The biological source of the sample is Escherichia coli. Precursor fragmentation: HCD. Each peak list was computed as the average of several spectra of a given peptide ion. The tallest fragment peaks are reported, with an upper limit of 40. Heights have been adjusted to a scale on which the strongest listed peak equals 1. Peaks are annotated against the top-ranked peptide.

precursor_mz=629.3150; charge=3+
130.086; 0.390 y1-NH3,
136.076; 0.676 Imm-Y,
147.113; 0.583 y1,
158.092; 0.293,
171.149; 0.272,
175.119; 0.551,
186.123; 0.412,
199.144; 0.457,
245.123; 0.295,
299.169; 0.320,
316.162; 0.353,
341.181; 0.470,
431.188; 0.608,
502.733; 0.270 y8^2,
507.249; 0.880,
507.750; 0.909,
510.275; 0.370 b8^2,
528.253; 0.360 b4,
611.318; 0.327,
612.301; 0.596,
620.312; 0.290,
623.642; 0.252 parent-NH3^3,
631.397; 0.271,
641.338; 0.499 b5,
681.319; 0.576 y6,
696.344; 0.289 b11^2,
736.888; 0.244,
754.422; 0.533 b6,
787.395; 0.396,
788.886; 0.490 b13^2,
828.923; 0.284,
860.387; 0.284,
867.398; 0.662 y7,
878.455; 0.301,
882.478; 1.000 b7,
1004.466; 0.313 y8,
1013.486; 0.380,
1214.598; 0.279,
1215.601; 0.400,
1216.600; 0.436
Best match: RQNELLQHWGEQGYK
How sure: 0.99
Modified residues: none | Share of listed intensity explained: 41% | Protein: HTH-type transcriptional repressor BluR (bluR, P75989) | Protein positions: 223-237